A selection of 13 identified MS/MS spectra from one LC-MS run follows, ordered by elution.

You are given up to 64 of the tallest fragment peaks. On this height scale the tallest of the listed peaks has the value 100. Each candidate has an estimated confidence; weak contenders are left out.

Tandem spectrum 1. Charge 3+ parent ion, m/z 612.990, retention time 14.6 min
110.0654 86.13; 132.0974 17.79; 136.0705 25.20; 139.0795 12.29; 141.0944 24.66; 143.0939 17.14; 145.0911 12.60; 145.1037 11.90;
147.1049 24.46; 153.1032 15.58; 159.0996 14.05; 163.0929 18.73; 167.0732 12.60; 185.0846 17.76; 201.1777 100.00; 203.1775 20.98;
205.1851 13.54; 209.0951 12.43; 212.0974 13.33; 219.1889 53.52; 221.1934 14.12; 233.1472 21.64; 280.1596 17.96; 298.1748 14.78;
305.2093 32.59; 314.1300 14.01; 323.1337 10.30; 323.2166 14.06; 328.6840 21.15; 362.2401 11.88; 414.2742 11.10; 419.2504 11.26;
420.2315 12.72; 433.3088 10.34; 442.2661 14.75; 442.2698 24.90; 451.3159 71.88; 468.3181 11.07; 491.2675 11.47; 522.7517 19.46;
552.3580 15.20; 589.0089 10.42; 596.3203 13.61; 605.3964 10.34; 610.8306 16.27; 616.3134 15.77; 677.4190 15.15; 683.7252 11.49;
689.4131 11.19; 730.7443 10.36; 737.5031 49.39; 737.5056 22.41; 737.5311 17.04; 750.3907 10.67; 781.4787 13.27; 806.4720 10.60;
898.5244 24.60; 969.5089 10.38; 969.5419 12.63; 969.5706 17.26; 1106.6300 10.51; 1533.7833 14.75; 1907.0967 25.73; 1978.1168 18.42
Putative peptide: (+304.21)-HVDIEAHNPTDATL
Estimated probability: 90%
Identified fragments:
y2 233.1472
b1 442.2698
b3²⁺ 328.6840
b6 969.5419
b8²⁺ 610.8306
b11 1533.7833
a1 414.2742

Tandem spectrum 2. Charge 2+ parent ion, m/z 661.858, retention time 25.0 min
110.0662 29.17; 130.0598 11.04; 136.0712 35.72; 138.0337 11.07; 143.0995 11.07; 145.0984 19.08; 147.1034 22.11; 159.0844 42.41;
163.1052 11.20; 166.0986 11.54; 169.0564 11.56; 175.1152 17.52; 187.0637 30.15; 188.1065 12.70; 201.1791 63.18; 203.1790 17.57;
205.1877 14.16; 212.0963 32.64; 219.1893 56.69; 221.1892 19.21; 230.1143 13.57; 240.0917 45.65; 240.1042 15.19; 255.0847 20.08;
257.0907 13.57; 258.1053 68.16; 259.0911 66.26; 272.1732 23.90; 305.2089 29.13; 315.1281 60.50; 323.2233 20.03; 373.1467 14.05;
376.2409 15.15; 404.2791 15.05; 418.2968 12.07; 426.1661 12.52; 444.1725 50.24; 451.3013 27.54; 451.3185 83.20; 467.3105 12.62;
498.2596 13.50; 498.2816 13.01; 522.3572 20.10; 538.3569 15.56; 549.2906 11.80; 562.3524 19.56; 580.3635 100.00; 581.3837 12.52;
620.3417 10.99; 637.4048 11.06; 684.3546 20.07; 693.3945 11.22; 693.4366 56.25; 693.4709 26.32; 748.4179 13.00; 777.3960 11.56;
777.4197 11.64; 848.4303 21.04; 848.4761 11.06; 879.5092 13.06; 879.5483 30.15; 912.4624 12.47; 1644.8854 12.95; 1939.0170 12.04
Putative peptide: (+42.01)-GSAGEWLEK(+304.21)
Estimated probability: 99%
Identified fragments:
y1 451.3185
y2 580.3635
y3 693.4366
y4 879.5092
b3 258.1053
b4 315.1281
b5 444.1725
y2-H2O 562.3524
b5-H2O 426.1661
a3 230.1143
internal GEW 373.1467
whole tag 305.2089

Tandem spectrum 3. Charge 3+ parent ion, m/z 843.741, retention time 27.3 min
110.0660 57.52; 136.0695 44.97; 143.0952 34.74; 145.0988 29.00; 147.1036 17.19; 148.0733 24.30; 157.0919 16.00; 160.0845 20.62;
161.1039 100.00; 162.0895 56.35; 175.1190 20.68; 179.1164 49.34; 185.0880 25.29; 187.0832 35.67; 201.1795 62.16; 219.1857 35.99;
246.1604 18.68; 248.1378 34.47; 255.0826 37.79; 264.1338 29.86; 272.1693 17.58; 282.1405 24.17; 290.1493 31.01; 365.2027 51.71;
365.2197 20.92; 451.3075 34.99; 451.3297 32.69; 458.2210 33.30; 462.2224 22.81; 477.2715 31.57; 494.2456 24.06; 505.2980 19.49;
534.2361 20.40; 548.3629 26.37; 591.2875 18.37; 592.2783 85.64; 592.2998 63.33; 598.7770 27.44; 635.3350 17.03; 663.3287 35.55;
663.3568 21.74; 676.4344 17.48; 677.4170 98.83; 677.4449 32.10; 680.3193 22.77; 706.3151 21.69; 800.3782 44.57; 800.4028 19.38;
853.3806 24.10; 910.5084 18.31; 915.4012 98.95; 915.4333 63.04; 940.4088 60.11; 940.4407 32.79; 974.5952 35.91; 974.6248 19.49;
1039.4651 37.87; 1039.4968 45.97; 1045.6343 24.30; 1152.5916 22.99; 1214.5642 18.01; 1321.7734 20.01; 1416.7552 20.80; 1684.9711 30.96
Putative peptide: (+304.21)-GDDAHDPTTYLVSFDESEAR
Estimated probability: 99%
Identified fragments:
y1 175.1190
y2 246.1604
y4 462.2224
y7 853.3806
y8 940.4088
y9 1039.4651
b3 592.2783
b4 663.3287
b5 800.3782
b6 915.4012
b9 1214.5642
b9-H2O²⁺ 598.7770
b10-H2O²⁺ 680.3193
a4 635.3350
internal TYLV 477.2715

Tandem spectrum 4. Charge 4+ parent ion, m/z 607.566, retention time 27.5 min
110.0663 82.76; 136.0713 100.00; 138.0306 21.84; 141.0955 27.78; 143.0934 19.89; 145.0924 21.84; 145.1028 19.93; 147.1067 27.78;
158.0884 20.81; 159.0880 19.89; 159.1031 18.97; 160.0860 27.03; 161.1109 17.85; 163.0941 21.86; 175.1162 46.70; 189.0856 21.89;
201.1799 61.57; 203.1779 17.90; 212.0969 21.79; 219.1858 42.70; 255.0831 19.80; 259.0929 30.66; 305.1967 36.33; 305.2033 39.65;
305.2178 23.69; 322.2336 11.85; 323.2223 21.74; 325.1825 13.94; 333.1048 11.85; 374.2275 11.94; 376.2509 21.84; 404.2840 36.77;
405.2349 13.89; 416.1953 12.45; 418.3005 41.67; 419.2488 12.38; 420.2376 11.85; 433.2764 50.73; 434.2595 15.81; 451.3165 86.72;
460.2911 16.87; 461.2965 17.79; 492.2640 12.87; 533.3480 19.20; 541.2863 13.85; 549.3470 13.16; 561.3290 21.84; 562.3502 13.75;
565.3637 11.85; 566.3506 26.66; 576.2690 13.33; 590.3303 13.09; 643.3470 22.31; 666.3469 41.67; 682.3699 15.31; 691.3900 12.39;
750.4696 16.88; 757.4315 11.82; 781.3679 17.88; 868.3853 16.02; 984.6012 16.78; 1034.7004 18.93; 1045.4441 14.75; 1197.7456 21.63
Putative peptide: (+304.21)-QQPNLVHQFYSDSSSMVR
Estimated probability: 90%
Identified fragments:
y1 175.1162
y3 405.2349
y4 492.2640
y7 781.3679
y8 868.3853
b1 433.2764
b2 561.3290
b6 984.6012
a2 533.3480

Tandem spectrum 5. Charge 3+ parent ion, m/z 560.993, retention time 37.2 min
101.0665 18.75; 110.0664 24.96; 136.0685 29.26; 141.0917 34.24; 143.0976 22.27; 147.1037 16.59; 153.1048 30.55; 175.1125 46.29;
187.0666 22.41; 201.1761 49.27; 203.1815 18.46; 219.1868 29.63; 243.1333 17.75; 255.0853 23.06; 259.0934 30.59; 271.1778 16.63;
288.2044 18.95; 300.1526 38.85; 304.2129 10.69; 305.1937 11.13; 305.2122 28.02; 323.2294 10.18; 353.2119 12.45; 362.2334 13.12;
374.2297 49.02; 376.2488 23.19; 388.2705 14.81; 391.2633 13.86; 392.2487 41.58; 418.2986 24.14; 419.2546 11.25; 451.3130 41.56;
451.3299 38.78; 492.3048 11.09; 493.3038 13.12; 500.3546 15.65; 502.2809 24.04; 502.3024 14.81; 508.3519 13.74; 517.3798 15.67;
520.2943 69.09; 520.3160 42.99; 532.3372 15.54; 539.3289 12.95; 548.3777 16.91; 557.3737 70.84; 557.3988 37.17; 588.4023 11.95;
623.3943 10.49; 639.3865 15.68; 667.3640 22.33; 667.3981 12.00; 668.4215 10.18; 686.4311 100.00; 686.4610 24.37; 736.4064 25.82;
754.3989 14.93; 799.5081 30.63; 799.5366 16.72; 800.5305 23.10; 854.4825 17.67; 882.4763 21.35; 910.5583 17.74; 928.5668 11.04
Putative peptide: (+304.21)-SQFSQIEGLVIR
Estimated probability: 99%
Identified fragments:
y2 288.2044
y4 500.3546
y5 557.3737
y6 686.4311
y7 799.5081
b1 392.2487
b2 520.2943
b3 667.3640
b4 754.3989
b5 882.4763
y2-NH3 271.1778
y6-H2O 668.4215
b2-H2O 502.3024
b4-H2O 736.4064
a2 492.3048
a3 639.3865
whole tag 305.2122

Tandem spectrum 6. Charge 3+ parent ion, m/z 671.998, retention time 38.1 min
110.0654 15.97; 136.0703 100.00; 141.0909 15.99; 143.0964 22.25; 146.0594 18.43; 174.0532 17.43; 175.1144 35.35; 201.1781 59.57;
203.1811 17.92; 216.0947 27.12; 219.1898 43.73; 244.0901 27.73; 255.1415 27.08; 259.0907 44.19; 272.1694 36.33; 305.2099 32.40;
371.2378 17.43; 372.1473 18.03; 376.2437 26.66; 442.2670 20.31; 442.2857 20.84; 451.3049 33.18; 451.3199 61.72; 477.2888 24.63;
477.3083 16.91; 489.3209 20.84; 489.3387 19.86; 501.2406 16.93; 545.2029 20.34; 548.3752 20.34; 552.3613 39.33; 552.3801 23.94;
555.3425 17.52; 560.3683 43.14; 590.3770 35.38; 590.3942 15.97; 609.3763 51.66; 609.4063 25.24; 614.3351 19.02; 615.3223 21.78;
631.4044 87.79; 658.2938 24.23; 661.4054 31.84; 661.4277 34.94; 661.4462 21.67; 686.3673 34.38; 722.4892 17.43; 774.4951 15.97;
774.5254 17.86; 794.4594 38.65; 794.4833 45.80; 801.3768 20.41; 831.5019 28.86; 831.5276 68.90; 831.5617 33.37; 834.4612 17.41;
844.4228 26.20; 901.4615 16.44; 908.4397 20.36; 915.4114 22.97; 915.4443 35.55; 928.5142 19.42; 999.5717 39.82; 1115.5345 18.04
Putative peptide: (+42.01)-MQDQLAAVSLNDADEVPR
Estimated probability: 90%
Identified fragments:
y2 272.1694
y3 371.2378
y7 801.3768
y8 915.4114
y10 1115.5345
b4 545.2029
b5 658.2938
y2-NH3 255.1415

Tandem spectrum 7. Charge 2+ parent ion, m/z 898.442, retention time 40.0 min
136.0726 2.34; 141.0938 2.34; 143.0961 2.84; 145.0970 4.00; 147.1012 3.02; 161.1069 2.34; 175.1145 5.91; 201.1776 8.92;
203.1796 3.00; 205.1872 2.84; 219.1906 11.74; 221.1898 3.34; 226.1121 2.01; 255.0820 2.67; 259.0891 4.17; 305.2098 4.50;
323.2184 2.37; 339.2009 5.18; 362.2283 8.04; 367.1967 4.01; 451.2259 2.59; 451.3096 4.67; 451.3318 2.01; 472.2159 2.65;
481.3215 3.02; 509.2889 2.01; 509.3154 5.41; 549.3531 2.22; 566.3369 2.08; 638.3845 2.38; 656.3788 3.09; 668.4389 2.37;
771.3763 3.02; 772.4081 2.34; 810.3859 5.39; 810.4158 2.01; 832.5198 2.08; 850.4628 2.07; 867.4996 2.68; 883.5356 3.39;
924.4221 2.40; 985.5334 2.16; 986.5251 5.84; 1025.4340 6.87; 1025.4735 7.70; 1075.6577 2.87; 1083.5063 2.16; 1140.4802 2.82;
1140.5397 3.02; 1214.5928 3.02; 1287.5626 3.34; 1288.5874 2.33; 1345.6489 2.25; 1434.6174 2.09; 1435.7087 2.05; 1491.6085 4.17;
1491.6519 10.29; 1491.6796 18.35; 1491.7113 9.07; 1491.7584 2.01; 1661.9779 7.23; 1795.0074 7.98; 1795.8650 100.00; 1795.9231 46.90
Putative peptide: (+304.21)-GFFDTNPMMFER
Estimated probability: 90%
Identified fragments:
y3 451.2259
y6 810.3859
y7 924.4221
y8 1025.4735
y9 1140.4802
y10 1287.5626
y11 1434.6174
b1 362.2283
b2 509.3154
b3 656.3788
b8 1214.5928
b9 1345.6489
a2 481.3215
p 1795.8650

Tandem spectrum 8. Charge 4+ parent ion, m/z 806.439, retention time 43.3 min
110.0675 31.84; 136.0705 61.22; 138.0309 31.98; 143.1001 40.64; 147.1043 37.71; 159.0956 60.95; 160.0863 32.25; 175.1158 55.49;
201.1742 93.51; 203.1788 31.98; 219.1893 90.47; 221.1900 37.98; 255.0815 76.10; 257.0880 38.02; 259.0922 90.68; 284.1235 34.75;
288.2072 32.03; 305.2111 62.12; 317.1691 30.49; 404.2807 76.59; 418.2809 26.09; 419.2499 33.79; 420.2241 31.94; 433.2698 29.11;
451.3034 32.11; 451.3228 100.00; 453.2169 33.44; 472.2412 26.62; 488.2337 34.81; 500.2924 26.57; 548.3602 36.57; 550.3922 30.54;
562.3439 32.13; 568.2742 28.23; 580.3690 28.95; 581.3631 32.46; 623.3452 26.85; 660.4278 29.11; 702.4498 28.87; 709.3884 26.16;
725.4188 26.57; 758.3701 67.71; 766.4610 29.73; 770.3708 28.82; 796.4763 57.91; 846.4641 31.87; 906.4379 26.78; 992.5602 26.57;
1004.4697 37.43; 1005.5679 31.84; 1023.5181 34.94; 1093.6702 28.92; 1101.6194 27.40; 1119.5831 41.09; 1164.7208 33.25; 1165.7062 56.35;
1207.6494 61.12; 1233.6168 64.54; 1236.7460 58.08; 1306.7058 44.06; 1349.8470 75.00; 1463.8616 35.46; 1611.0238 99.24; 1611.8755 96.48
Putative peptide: (+304.21)-K(+304.21)DEIAALGGQAATGVNNVFSAFYDR
Estimated probability: 90%
Identified fragments:
y1 175.1158
y3 453.2169
y8 1004.4697
b5 1165.7062
b6 1236.7460
b7 1349.8470
b9 1463.8616
b10²⁺ 796.4763
b17-NH3²⁺ 1101.6194
whole tag 305.2111

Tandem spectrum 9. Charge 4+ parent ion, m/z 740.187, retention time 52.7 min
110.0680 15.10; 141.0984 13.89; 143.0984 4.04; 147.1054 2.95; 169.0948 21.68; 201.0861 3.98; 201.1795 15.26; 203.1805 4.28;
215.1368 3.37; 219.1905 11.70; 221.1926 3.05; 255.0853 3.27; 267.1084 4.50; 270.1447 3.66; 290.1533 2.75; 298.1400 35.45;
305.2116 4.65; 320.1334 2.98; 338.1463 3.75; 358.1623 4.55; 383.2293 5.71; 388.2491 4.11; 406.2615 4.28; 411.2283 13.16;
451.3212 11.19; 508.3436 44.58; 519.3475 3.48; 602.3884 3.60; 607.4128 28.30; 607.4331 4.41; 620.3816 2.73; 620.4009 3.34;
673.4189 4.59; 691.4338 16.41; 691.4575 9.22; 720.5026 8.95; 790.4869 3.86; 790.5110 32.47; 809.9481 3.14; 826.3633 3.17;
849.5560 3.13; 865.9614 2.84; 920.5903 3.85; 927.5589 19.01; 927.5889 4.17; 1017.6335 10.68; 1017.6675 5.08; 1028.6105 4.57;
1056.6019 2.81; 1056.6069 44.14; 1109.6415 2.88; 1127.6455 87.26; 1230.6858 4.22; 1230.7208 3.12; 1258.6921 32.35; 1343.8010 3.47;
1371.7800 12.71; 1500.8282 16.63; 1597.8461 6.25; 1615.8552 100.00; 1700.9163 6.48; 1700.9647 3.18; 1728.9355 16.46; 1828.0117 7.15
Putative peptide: (+304.21)-TLTAVHEAMLEDIVLPAEIVGK(+304.21)
Estimated probability: 99%
Identified fragments:
y1 451.3212
y2 508.3436
y3 607.4128
y4 720.5026
y5 849.5560
y6 920.5903
y7 1017.6335
b1 406.2615
b2 519.3475
b3 620.4009
b4 691.4338
b5 790.4869
b6 927.5589
b7 1056.6019
b8 1127.6455
b9 1258.6921
b10 1371.7800
b11 1500.8282
b12 1615.8552
b13 1728.9355
b14 1828.0117
b3-H2O 602.3884
b4-H2O 673.4189
b8-H2O 1109.6415
b12-H2O 1597.8461
a7 1028.6105
a9 1230.6858
internal HE 267.1084
internal PAE 298.1400
internal HEA 338.1463
internal LED 358.1623
internal LPAE 411.2283

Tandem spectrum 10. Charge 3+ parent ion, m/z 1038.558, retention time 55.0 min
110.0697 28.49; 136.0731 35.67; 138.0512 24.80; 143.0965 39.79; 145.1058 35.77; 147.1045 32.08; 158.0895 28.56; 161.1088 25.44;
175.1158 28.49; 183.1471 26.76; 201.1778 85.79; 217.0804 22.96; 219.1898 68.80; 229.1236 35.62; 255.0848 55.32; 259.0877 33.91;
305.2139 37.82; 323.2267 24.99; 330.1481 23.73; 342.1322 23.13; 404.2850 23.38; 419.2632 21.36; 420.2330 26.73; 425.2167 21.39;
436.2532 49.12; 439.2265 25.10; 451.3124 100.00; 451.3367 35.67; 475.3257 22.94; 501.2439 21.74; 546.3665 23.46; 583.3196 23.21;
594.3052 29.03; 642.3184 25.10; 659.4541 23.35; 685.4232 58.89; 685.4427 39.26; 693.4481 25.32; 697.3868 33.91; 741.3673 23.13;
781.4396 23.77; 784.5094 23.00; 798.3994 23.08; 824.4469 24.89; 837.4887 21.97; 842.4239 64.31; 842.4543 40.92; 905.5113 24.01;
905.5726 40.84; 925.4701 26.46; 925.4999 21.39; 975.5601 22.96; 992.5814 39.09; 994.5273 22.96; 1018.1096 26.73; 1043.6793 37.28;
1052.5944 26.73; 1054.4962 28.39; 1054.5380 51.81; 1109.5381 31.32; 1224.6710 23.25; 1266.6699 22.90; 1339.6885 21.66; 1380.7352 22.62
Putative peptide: (+304.21)-DSSFTPLMTLYLTDMTSPDEIK(+304.21)
Estimated probability: 90%
Identified fragments:
y1 451.3124
y3 693.4481
y5 905.5113
y9 1339.6885
b1 420.2330
b3 594.3052
b4 741.3673
b5 842.4239
immonium Y 136.0731
whole tag 305.2139

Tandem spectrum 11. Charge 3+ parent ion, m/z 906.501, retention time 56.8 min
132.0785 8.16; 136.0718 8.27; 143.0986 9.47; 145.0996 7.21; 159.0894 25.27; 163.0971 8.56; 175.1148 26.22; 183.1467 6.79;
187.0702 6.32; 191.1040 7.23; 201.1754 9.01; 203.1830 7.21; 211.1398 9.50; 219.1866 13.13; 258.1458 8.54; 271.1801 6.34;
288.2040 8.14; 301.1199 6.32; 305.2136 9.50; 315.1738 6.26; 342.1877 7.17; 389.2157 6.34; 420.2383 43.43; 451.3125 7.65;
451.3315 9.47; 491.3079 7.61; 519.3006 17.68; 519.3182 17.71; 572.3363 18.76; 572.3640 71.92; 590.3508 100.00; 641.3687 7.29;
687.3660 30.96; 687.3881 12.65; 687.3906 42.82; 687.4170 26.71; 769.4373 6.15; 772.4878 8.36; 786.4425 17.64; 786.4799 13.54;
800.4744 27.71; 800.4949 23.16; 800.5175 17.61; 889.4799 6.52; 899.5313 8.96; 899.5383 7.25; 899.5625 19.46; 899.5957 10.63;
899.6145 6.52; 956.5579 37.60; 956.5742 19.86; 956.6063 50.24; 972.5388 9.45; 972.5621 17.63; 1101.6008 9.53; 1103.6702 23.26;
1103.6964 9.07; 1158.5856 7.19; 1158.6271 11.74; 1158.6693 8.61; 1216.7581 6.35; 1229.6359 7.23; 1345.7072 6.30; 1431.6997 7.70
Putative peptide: (+304.21)-DVAPLVGFLASDAGEWVNGQVIR
Estimated probability: 90%
Identified fragments:
y1 175.1148
y2 288.2040
b1 420.2383
b2 519.3006
b3 590.3508
b4 687.3906
b5 800.4744
b6 899.5383
b7 956.5742
y2-NH3 271.1801
b3-H2O 572.3363
a2 491.3079
a5 772.4878
internal GFLA 389.2157
immonium W 159.0894

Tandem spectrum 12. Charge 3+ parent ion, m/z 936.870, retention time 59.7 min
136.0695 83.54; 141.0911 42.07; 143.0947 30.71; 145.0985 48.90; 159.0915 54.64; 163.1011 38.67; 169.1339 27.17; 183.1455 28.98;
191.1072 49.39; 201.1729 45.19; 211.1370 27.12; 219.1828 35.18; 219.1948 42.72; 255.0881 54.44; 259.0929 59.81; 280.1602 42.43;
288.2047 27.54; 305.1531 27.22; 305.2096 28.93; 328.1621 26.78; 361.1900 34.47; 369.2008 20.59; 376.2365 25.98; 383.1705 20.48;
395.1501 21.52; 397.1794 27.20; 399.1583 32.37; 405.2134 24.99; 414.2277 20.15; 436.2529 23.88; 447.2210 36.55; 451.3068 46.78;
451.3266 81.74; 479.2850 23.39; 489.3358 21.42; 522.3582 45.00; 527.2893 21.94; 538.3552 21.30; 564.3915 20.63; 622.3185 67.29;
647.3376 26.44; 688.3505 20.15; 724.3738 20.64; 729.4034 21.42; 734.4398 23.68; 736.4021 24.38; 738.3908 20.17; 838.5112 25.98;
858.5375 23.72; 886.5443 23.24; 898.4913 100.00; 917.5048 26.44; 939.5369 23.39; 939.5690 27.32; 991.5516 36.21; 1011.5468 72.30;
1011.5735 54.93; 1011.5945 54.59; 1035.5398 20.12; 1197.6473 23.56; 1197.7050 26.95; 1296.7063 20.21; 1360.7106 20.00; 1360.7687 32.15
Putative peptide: (+304.21)-MADLYIWYPLSIVTGGTTAK(+304.21)
Estimated probability: 90%
Identified fragments:
y1 451.3266
y2 522.3582
y7 939.5369
b1 436.2529
b3 622.3185
b6 1011.5468
b7 1197.6473
b8 1360.7106
immonium W 159.0915

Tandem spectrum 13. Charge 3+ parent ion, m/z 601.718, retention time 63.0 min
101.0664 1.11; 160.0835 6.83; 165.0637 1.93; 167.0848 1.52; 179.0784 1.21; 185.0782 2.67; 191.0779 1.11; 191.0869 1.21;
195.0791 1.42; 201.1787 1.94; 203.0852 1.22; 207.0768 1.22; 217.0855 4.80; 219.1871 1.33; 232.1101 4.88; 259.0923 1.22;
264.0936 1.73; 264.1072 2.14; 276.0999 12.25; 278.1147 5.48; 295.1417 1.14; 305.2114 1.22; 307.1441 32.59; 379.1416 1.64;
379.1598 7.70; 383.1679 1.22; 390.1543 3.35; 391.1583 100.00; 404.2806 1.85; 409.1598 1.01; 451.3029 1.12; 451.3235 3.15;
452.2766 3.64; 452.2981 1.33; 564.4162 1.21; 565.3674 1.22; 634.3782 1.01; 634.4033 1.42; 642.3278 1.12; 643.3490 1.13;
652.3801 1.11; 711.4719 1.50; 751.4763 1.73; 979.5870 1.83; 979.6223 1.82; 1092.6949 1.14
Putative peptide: (+304.21)-FISVLDLFIK(+304.21)
Estimated probability: 90%
Identified fragments:
y1 451.3235
y2 564.4162
y3 711.4719
b1 452.2766
b2 565.3674
b4 751.4763
b6 979.5870
b3-H2O 634.3782

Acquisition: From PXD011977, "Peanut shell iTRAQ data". Organism(s): Arachis hypogaea. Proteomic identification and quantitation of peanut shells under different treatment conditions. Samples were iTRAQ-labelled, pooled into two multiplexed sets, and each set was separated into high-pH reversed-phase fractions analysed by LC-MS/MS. Experimental condition: run type: fraction series; material: shell; extract: high-pH reversed-phase peptide fraction; itraq channels: mixed treatment conditions. Peptides were produced with trypsin as the protease. The instrument in this experiment was TripleTOF 5600.